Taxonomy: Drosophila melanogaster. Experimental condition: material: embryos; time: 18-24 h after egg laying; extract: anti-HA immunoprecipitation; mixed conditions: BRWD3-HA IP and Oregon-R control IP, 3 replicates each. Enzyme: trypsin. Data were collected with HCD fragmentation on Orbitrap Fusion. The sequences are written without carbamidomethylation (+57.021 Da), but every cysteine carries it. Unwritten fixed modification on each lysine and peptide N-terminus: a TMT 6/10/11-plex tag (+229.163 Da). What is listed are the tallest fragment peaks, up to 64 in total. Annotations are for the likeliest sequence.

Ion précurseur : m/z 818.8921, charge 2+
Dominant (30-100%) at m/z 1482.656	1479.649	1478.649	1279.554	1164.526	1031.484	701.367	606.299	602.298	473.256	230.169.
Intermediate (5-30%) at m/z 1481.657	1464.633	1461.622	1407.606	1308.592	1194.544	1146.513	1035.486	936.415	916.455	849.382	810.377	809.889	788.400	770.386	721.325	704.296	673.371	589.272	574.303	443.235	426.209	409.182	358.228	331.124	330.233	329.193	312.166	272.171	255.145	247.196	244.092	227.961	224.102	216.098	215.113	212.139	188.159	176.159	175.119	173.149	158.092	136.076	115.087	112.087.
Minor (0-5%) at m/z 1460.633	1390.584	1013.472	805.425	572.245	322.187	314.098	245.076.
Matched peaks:
| m/z | ion |
|---|---|
| 175.119 | y1 |
| 272.171 | y2 |
| 329.193 | y3 |
| 443.235 | y4 |
| 606.299 | y5 |
| 721.325 | y6 |
| 849.382 | y7 |
| 936.415 | y8 |
| 1035.486 | y9 |
| 1164.526 | y10 |
| 1279.554 | y11 |
| 358.228 | b1 |
| 473.256 | b2 |
| 602.298 | b3 |
| 701.367 | b4 |
| 788.400 | b5 |
| 916.455 | b6 |
| 1031.484 | b7 |
| 1194.544 | b8 |
| 1308.592 | b9 |
| 158.092 | y1-NH3 |
| 255.145 | y2-NH3 |
| 312.166 | y3-NH3 |
| 426.209 | y4-NH3 |
| 589.272 | y5-NH3 |
| 704.296 | y6-NH3 |
| 1146.513 | y10-H2O |
| 770.386 | b5-H2O |
| 1013.472 | b7-H2O |
| 330.233 | a1 |
| 574.303 | a3 |
| 673.371 | a4 |
| 809.889 | p-H2O²⁺ |
| 810.377 | p-NH3²⁺ |
| 216.098 | internal SQ |
| 244.092 | internal QD |
| 245.076 | internal DE |
| 331.124 | internal SQD |
| 112.087 | R-NH3 immonium |
| 136.076 | Y immonium |
| 230.169 | cleaved tag |
Top hit: QDEVSQDYNGPR
Confidence: confident
Chemical formula: C65[13C]4H106N19[15N]O26
Theoretical neutral mass: 1635.7692 Da
Precursor error: +0.3 ppm
Share of listed intensity explained: 73%
Cleavages seen: 11 of 11
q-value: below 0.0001
Precursor neutral mass: 1635.770 Da